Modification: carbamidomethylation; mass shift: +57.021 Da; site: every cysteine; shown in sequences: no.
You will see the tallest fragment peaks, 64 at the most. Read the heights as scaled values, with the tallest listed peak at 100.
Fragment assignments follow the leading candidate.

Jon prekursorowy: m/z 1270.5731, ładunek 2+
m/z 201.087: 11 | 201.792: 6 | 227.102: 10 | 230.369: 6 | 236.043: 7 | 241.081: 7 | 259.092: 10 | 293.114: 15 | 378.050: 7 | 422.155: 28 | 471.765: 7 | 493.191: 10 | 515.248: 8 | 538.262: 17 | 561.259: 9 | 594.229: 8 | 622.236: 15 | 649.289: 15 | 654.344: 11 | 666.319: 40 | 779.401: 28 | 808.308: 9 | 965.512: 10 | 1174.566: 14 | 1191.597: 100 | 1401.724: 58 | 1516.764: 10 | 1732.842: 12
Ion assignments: 538.262 is y4, 666.319 is y5 +Q, 779.401 is y6 +I, 965.512 is y8 +SV, 1191.597 is y10 +PE, 1401.724 is y12 +PI, 1516.764 is y13 +D, 1732.842 is y15 +SE, 201.087 is b2 +AE, 493.191 is b4 +YE, 622.236 is b5 +E, 808.308 is b6 +W, 649.289 is y5-17, 1174.566 is y10-17, 227.102 is int(PE), 241.081 is int(EE-18), 259.092 is int(EE), 293.114 is int(EY), 422.155 is int(EYE), 654.344 is int(PESVIQ)
Sequence: AEYEEWSEDPIPESVIQNYNK, 99%
Modified residues: none | Formula: C113H162N26O41 | Calculated monoisotopic mass: 2539.1391 Da | Error: -2.9 ppm | Intensity explained: 88% | Precursor neutral mass: 2539.132 Da

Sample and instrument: Species: Homo sapiens. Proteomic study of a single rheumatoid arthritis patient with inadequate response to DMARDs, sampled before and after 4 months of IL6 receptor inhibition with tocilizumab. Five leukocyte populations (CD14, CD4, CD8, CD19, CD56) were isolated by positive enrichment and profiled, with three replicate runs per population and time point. Sample conditions: clinical group: rheumatoid arthritis; material: CD19+ B cells; method: LC-MS/MS Q Exactive. The experiment used HCD for fragmentation.